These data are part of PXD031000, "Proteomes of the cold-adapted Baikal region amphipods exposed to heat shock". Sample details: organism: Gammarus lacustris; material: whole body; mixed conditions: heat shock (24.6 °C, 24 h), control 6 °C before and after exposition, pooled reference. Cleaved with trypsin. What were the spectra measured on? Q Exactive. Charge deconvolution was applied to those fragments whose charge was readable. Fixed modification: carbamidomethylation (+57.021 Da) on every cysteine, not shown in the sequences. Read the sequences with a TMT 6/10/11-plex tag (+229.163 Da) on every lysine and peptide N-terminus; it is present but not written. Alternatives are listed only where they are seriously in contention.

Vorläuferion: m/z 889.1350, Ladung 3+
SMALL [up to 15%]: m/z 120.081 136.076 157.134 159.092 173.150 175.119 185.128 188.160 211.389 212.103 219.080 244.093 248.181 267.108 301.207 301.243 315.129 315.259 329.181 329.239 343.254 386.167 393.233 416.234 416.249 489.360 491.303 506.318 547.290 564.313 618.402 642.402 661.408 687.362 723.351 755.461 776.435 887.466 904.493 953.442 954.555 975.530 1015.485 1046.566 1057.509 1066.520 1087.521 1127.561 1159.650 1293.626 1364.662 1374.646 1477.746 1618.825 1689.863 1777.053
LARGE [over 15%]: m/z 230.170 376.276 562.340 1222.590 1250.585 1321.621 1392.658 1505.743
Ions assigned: y1 at 376.276; y2 at 491.303; y3 at 562.340; y4 at 661.408; y5 at 776.435; y6 at 904.493; y7 at 975.530; y8 at 1046.566; y9 at 1159.650; b1 at 301.207; b2 at 416.234; b4 at 687.362; b8 at 1087.521; b9 at 1250.585; b10 at 1321.621; b11 at 1392.658; b12 at 1505.743; b13 at 1618.825; b14 at 1689.863; y6-NH3 at 887.466; b11-H2O at 1374.646; a9 at 1222.590; a10 at 1293.626; a11 at 1364.662; a12 at 1477.746; AL-CO internal at 157.134; AL internal at 185.128; QD internal at 244.093; AQD internal at 315.129; AAQD internal at 386.167; immonium Y at 136.076; tag ion at 230.170
Match: ADRDESSPYAALLAAQDVADK selected as M+1
Probability: 99%
PTMs: only the fixed ones
Formula: C109[13C]8H188N28[15N]2O40
Share of listed intensity explained: 79%
Order not shown by the fragments: R3-D4, E5-P8